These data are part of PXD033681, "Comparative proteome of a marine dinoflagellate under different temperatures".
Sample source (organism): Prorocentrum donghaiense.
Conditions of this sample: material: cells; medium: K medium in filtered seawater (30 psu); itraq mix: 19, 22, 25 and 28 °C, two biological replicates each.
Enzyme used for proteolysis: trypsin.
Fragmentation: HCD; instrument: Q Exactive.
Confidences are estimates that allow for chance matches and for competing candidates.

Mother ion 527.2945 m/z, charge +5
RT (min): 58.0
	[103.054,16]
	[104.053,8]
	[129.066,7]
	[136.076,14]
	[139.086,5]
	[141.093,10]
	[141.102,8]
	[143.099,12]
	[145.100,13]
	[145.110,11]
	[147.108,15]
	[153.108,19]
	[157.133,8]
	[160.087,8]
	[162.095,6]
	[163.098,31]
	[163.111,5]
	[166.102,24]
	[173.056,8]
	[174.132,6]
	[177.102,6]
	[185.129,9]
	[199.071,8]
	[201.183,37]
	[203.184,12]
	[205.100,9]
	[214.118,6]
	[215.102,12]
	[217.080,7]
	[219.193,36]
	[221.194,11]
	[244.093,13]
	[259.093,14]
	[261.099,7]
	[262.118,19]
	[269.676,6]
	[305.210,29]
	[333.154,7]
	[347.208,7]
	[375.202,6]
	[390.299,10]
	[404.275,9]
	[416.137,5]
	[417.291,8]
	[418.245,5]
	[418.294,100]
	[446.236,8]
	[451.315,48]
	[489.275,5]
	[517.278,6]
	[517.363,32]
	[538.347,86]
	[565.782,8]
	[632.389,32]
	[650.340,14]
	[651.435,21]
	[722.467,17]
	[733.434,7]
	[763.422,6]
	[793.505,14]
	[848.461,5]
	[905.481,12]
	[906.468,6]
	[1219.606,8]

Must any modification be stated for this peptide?
Yes, it bears an iTRAQ 8-plex tag on the N-terminus, deamidation on N5 and an iTRAQ 8-plex tag on K21.

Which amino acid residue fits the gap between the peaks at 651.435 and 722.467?
For a gap of 71.032, the match is alanine (A), with residue mass 71.037.

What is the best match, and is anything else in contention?
(itraq8)-IVDTN(deam)GAGDAFVGGFLAALSK(itraq8)
Reliability: firm, 99%

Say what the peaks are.
internal GA 129.066
internal LA-CO 157.133
internal N(deam)G 173.056
internal LA 185.129
internal DT-H2O 199.071
internal VGG 214.118
internal VD 215.102
internal DT 217.080
internal N(deam)GA 244.093
internal GGF 262.118
y2^2 269.676
whole tag 305.210
internal AFVG 375.202
a1 390.299
b1 418.294
y1 451.315
b2 517.363
y2 538.347
b3 632.389
y3 651.435
y4 722.467
b4 733.434
y5 793.505
b5 848.461
b6 905.481
b10 1219.606

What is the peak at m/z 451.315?
The peak at m/z 451.315 belongs to y1, i.e. the last residue (K), charge 1+.

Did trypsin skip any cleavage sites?
Count: 0.

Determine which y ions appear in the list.
y1, y2, y3, y4 and y5.